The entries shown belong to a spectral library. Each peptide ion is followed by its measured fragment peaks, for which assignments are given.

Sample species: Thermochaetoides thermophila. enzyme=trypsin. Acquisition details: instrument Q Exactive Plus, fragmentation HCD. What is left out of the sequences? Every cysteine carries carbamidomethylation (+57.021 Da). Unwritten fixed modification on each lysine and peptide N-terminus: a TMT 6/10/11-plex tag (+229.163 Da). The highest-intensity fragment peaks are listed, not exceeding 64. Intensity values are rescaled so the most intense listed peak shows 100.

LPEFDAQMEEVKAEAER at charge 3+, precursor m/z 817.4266
"110.071","8"
"120.081","5" immonium F
"136.075","5"
"159.091","4"
"173.149","3"
"173.471","8"
"175.119","19" y1
"176.159","5"
"199.107","3" int. PE-CO
"212.103","4"
"227.102","9" int. PE
"230.170","65" tag ion
"248.180","16"
"315.258","34" a1
"343.253","62" b1
"375.198","12" y3
"376.275","13"
"447.311","4"
"489.197","6" int. PEFD
"489.358","4"
"516.305","5" y7++
"532.268","11"
"569.348","11" b3
"575.275","5" y5
"580.312","3"
"580.825","6" y8++
"608.362","3"
"684.448","12"
"710.865","4" y10++
"716.418","3" b4
"735.410","6"
"771.444","4"
"774.886","3"
"810.416","36" y12++
"831.443","26" b5
"851.448","9"
"867.927","5" y13++
"887.463","3"
"902.482","8" b6
"928.032","6"
"932.538","5" y6
"938.501","4" b12++
"938.995","6" b12++ M+1
"941.462","14" y14++
"956.484","4"
"966.474","5"
"974.503","6"
"982.567","4"
"996.563","5"
"1005.985","5" y15++
"1030.539","8" b7
"1038.538","8" b14++
"1045.508","7" y16-H2O++
"1054.013","4"
"1054.510","100" y16++
"1063.525","8"
"1111.051","7"
"1124.508","7"
"1138.569","13" b16++
"1146.574","10"
"1147.070","33"
"1160.644","4" y8
"1289.692","5" y9
"1420.725","5" y10
Estimated confidence: 0.99

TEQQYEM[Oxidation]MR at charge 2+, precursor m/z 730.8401
"136.075","2" immonium Y
"173.465","3"
"175.118","4" y1
"230.169","5" tag ion
"232.140","2"
"248.180","2"
"289.131","2" y2-NH3
"306.158","1" y2
"331.217","2" b1
"389.195","2" y3-CH4SO
"460.259","3" b2
"588.316","2" b3
"654.821","6"
"661.828","1"
"668.837","2"
"676.822","2"
"688.383","1" a4
"689.834","2"
"690.328","4"
"698.337","5"
"698.838","100" precursor-CH4SO++
"716.377","5" b4
"721.834","1" precursor-H2O++
"722.333","2" precursor-H2O++ M+1
"723.325","3"
"809.360","1" y6-CH4SO
"851.444","2" a5
"879.439","3" b5
"902.430","1"
"937.417","2" y7-CH4SO
"972.468","1"
"973.468","2"
"980.488","3" a6
"1008.480","7" b6
"1066.460","3" y8-CH4SO
"1072.532","1"
"1091.519","2" b7-CH4SO
"1155.516","1" b7
"1167.508","3"
"1221.523","1"
"1222.540","2"
"1238.545","4"
"1239.543","12"
"1302.517","1"
"1303.539","3"
Estimated confidence: 0.99

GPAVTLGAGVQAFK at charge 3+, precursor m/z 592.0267
"110.071","13"
"120.080","21" immonium F
"136.075","5"
"157.097","6" int. GV
"159.091","5"
"173.466","18"
"175.119","11"
"186.087","5" int. GAG
"228.133","8" int. VQ
"230.170","26" tag ion
"248.180","17"
"257.160","6"
"262.175","7" y2++
"272.159","6" int. AVT
"285.155","8" int. GVQ
"315.677","6"
"319.196","13"
"328.201","12"
"352.717","19"
"371.671","6"
"375.738","26"
"376.275","64" y1
"384.743","14"
"413.254","54"
"448.773","13"
"455.280","14" b3
"459.285","7"
"463.307","5"
"477.283","10"
"478.224","13"
"483.311","6"
"501.322","6"
"506.316","9" y2-NH3
"522.339","5"
"523.343","99" y2
"526.357","5" a4
"554.349","48" b4
"594.380","100" y3
"610.375","7"
"626.366","7"
"637.386","38" b5-H2O
"648.359","8"
"655.397","69" b5
"704.428","9" y4-H2O
"705.417","27" y4-NH3
"722.438","85" y4
"738.377","19"
"742.337","9"
"768.480","27" b6
"773.360","6"
"820.510","8"
"821.510","12" y5
"825.502","39" b7
"855.420","5"
"868.544","7" a8
"878.530","17" y6
"896.540","29" b8
"903.443","8"
"921.455","7"
"938.494","8"
"953.560","97" b9
"1006.588","9" y8
"1024.635","6" a10
"1052.628","21" b10
Estimated confidence: 0.99

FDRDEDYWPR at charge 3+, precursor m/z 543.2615
"110.071","14"
"112.087","9" immonium R-NH3
"120.081","9" immonium F
"136.075","26" immonium Y
"140.081","6"
"158.092","8" y1-NH3
"159.091","44" immonium W
"173.468","15"
"175.119","31" y1
"230.170","26" tag ion
"248.180","34"
"255.144","39" y2-NH3
"272.171","33" y2
"324.685","5" b3++
"333.691","15"
"346.208","6"
"365.238","11"
"372.878","7"
"376.275","34"
"382.199","17" b4++
"393.227","7"
"432.723","9"
"446.721","8" b5++
"455.727","8"
"458.249","19" y3
"468.242","14"
"475.342","12"
"490.319","9"
"492.264","21" b2
"504.234","100" b6++
"504.280","8"
"530.299","7"
"537.257","6" precursor-H2O+++
"544.875","57"
"544.994","9"
"568.759","16" y8++
"571.766","7"
"585.766","31" b7++
"587.320","7"
"604.385","11"
"605.313","9"
"621.312","77" y4
"631.342","7" b3-NH3
"658.360","26"
"664.806","23"
"665.309","23"
"675.422","11"
"678.805","17" b8++
"679.307","23" b8++ M+1
"699.806","6"
"727.317","6"
"727.821","6"
"735.324","6"
"735.825","24"
"736.332","69"
"746.366","20" b4-NH3
"850.333","8"
"851.337","10"
"854.482","21"
"865.384","13" y6
"980.408","10" y7
"990.437","13" b6-NH3
"1007.461","11" b6
"1170.528","8" b7
Estimated confidence: 0.99